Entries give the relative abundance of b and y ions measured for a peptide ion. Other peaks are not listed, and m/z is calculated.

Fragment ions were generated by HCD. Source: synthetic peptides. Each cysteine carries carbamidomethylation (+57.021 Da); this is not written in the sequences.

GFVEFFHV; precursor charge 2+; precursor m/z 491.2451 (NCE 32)
118.086=20(y1) 205.097=580(b2)
255.145=1000(y2) 304.166=100(b3)
389.200=20(y6²⁺) 402.214=280(y3)
433.208=50(b4) 549.282=390(y4)
678.325=680(y5) 777.393=500(y6)

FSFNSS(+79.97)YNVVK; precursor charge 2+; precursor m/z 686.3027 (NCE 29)
147.113=560(y1) 235.108=1000(b2)
246.181=560(y2) 345.250=120(y3)
459.293=180(y4) 495.718=80(y8²⁺)
496.219=230(b4) 569.252=200(y9²⁺)
622.356=240(y5) 789.354=250(y6)
876.386=480(y7) 990.429=670(y8)
1137.498=470(y9) 1224.530=280(y10)

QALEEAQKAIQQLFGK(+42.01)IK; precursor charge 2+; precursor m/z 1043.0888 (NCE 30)
147.113=270(y1) 200.103=530(b2)
260.197=450(y2) 313.187=410(b3)
430.302=360(y3) 442.230=140(b4)
487.324=1000(y4) 571.272=290(b5)
634.392=570(y5) 642.309=130(b6)
747.476=300(y6) 770.368=270(b7)
875.535=300(y7) 898.463=100(b8)
969.500=260(b9) 1003.594=530(y8)
1082.584=140(b10) 1116.678=270(y9)
1187.715=550(y10) 1315.810=360(y11)

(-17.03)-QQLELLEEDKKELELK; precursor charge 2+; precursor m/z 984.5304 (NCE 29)
147.113=80(y1) 240.098=150(b2)
260.197=280(y2) 353.182=570(b3)
389.239=120(y3) 482.225=1000(b4)
502.324=150(y4) 595.309=570(b5)
630.838=30(y10²⁺) 631.366=130(y5)
687.380=140(y11²⁺) 708.393=180(b6)
733.872=10(b12²⁺) 743.922=260(y12²⁺)
759.461=110(y6) 790.414=40(b13²⁺)
808.443=150(y13²⁺) 837.435=40(b7)
854.936=90(b14²⁺) 864.985=90(y14²⁺)
887.556=210(y7) 911.478=110(b15²⁺)
1002.583=150(y8) 1131.626=230(y9)
1260.668=420(y10) 1337.695=70(b11)
1373.752=330(y11) 1466.737=60(b12)
1486.836=120(y12) 1579.821=60(b13)
1615.879=40(y13) 1708.864=100(b14)
1821.948=10(b15)

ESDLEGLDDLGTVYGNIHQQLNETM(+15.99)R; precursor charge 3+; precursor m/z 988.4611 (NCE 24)
217.082=50(b2) 332.109=220(b3)
423.202=30(y3) 445.193=120(b4)
574.235=120(b5) 586.777=40(y9²⁺)
631.257=70(b6) 728.852=130(y12²⁺)
744.341=50(b7) 810.383=290(y13²⁺)
859.918=150(y14²⁺) 910.441=120(y15²⁺)
938.952=450(y16²⁺) 995.494=150(y17²⁺)
1035.489=50(y8) 1053.008=230(y18²⁺)
1087.479=50(b10) 1110.521=580(y19²⁺)
1167.063=130(y20²⁺) 1172.548=60(y9)
1195.574=1000(y21²⁺) 1260.095=360(y22²⁺)
1456.696=30(y12)

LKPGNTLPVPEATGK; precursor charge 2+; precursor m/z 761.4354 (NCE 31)
147.113=20(y1) 204.134=70(y2)
242.186=100(b2) 305.182=70(y3)
376.219=80(y4) 505.262=10(y5)
602.314=540(y6) 611.351=20(b6)
640.846=580(y13²⁺) 701.383=30(y7)
704.893=110(y14²⁺) 724.435=30(b7)
798.436=1000(y8) 911.520=130(y9)
920.556=50(b9) 1012.567=60(y10)
1126.610=30(y11) 1146.652=10(b11)
1183.632=80(y12) 1217.689=20(b12)
1280.684=380(y13)

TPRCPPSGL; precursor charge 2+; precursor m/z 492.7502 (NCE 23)
132.102=260(y1) 189.123=790(y2)
199.108=60(b2) 276.155=20(y3)
306.650=330(b5²⁺) 355.176=170(b6²⁺)
355.209=80(b3) 373.208=220(y4)
398.692=540(b7²⁺) 427.203=640(b8²⁺)
442.226=560(y8²⁺) 470.261=540(y5)
515.240=490(b4) 612.292=220(b5)
630.292=130(y6) 786.393=190(y7)
796.377=1000(b7) 853.398=620(b8)
883.445=80(y8)

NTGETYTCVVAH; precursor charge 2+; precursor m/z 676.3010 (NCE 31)
156.077=1000(y1) 216.098=760(b2)
227.114=420(y2) 273.119=90(b3)
326.182=290(y3) 402.162=100(b4)
425.251=100(y4) 475.724=30(y8²⁺)
503.210=30(b5) 585.281=220(y5)
686.329=430(y6) 849.392=340(y7)
950.440=400(y8) 1079.483=70(y9)
1136.504=360(y10)

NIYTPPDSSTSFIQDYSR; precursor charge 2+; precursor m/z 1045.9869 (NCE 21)
228.134=105(b2) 391.198=132(b3)
492.245=290(b4) 800.368=1000(y14²⁺)
850.892=184(y15²⁺) 932.423=158(y16²⁺)
1015.484=53(y8) 1290.596=26(y11)
1502.676=53(y13) 1599.729=553(y14)
1700.776=79(y15)

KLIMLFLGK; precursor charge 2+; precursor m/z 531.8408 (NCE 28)
147.113=110(y1) 204.134=240(y2)
242.186=140(b2) 317.218=140(y3)
355.270=120(b3) 464.287=170(y4)
486.311=50(b4) 577.371=170(y5)
599.395=70(b5) 708.411=400(y6)
746.463=100(b6) 821.495=1000(y7)
859.547=90(b7) 916.569=50(b8)
934.579=610(y8)

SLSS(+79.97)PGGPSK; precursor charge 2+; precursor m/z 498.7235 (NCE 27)
147.113=40(y1) 201.123=550(b2)
234.145=20(y2) 288.155=50(b3)
331.198=40(y3) 388.219=50(y4)
398.665=80(y8²⁺) 445.241=30(y5)
455.208=80(y9²⁺) 542.293=390(y6)
709.292=110(y7) 796.324=1000(y8)
909.408=10(y9)

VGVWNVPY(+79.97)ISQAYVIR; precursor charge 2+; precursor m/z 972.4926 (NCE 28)
175.119=20(y1) 256.166=30(b3)
288.203=10(y2) 387.271=20(y3)
442.245=30(b4) 550.335=20(y4)
556.288=110(b5) 621.372=20(y5)
645.318=160(y10²⁺) 655.356=130(b6)
694.852=30(y11²⁺) 836.462=40(y7)
844.913=20(y13²⁺) 949.547=20(y8)
1192.576=30(y9) 1289.629=1000(y10)
1388.697=140(y11) 1502.740=80(y12)